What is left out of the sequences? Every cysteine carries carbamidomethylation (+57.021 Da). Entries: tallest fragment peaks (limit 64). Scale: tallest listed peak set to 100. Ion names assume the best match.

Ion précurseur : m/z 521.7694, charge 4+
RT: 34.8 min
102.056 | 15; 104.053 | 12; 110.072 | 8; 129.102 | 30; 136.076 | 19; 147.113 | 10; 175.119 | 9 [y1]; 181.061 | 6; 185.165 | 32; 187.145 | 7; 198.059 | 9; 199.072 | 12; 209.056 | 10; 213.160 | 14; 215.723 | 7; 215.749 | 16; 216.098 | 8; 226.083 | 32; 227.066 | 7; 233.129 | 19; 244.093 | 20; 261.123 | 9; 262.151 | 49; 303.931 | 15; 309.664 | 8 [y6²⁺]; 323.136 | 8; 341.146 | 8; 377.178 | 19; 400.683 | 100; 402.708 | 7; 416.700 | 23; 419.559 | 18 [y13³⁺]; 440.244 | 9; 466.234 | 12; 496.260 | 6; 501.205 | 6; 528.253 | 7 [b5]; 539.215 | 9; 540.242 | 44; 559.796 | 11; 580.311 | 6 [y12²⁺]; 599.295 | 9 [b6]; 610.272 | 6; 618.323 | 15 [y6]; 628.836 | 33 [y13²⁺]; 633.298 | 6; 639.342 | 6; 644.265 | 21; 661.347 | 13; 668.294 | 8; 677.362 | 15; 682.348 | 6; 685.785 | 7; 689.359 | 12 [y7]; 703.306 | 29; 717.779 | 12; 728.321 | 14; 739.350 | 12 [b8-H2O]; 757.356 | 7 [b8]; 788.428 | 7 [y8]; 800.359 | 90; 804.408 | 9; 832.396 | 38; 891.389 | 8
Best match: DRNAAAASAPGADKVAPGTSTR
Confidence: strong
Mods: none | Matched intensity: 14% | Bond coverage: 9 of 21 | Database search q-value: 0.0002 | Protein: Large ribosomal subunit protein mL53 (Mrpl53, Q9D1H8) | Observed mass: 2083.048 Da | Order taken from the database: D1-A5, A7-S8, G11-K14, P17-T21
Apparently also in the isolation window: ENPYYDSR, 2+, precursor 522.23. Ions: b2 244.093, y2 262.151, b3 341.146, y3 377.178, y4 540.242, y5 703.306, y6 800.359

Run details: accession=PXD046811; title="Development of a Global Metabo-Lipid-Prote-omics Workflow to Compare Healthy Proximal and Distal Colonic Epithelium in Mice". This sample is of Mus musculus origin. Experimental condition: genotype: wild type; health: healthy. The digestion used trypsin. Which instrument and fragmentation? Q Exactive HF-X and HCD.